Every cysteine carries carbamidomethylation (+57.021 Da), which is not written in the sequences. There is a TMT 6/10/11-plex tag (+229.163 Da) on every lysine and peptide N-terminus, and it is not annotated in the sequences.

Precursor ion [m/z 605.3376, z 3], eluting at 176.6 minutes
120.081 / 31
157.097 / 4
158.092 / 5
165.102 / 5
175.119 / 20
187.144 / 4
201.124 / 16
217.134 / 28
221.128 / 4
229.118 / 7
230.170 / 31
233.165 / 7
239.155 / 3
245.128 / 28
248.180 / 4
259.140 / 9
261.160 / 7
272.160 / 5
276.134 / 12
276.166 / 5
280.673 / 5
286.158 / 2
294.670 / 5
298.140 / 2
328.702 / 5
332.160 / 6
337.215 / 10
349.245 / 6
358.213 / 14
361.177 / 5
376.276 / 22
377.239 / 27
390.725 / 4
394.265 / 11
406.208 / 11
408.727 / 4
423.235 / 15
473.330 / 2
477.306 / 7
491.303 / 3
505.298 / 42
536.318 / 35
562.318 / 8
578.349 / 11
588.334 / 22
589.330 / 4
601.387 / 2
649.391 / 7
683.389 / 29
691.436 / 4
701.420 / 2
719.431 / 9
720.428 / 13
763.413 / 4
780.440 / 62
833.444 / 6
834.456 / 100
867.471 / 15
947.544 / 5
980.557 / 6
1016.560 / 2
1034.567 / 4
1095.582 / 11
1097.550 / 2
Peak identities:
- 175.119: y1
- 276.166: y2
- 423.235: y3
- 536.318: y4
- 683.389: y5
- 780.440: y6
- 390.725: y6++
- 867.471: y7
- 980.557: y8
- 1095.582: y9
- 377.239: b1
- 505.298: b2
- 719.431: b4
- 834.456: b5
- 947.544: b6
- 1034.567: b7
- 158.092: y1-NH3
- 259.140: y2-NH3
- 406.208: y3-NH3
- 763.413: y6-NH3
- 588.334: b3-H2O
- 701.420: b4-H2O
- 1016.560: b7-H2O
- 349.245: a1
- 477.306: a2
- 578.349: a3
- 691.436: a4
- 201.124: internal LS
- 217.134: internal PF-CO
- 229.118: internal ID
- 233.165: internal FL-CO
- 245.128: internal PF
- 261.160: internal FL
- 332.160: internal SPF
- 358.213: internal PFL
- 120.081: Imm-F
- 230.170: whole tag
Best candidate: FQTIDLSPFLFTR
Posterior probability: 99%
PTMs: only the fixed ones; Chemical formula: C84[13C]4H133N18[15N]O22; Theoretical neutral mass: 1812.9977 Da; Bonds covered: 11 of 12; Source protein: FAD-dependent oxidoreductase domain-containing protein 1 (FOXRED1, Q96CU9); Location: 461-473; Precursor neutral mass: 1812.991 Da; Order taken from the database: T3-I4

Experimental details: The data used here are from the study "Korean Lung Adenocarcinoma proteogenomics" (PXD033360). The biological source of the sample is Homo sapiens. Conditions of this sample: material: lung tissue; clinical group: never-smoker lung adenocarcinoma without EGFR or ALK alteration; extract: tryptic peptides, high-pH reversed-phase fraction, global proteome; fraction: 3. Protease: trypsin. Fragmentation was carried out by HCD, with Q Exactive as the instrument.